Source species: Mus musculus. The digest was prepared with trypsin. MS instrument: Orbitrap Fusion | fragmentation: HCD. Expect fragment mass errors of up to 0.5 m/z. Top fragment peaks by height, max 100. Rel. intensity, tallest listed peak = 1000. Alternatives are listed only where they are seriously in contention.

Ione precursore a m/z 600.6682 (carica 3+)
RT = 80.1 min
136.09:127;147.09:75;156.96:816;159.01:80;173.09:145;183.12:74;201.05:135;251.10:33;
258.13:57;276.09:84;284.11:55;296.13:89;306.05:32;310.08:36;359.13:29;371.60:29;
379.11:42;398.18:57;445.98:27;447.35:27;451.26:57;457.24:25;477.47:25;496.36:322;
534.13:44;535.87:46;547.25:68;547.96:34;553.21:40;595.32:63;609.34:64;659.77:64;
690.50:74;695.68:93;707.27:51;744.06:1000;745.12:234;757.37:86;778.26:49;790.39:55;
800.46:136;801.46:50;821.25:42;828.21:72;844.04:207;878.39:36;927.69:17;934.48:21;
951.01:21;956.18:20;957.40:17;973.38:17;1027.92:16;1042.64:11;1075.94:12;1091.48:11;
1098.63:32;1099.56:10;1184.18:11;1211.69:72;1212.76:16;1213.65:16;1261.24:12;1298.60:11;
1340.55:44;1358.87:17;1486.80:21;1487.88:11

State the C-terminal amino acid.
Lysine [K].

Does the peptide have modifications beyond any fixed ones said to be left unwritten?
No, none.

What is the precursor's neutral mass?
Neutral mass: 1798.983 Da; formula: (m/z − 1.00728) × 3.

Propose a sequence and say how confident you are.
LSLPADIRIPDGYLEK
How sure: secure

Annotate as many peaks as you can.
147.09,y1
276.09,y2
609.34,y5
821.25,y7
934.48,y8
659.77,y11++
695.68,y12++
1486.80,y13
744.06,y13++
496.36,y13+++
800.46,y14++
844.04,y15++
201.05,b2
258.13,y2-H2O
707.27,y6-NH3
183.12,b2-H2O
296.13,b3-H2O
173.09,a2
136.09,immonium Y
1487.88,y13 13C

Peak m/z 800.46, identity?
The peak at m/z 800.46 is the ion y14++, which here means the last 14 residues (LPADIRIPDGYLEK), charge 2+.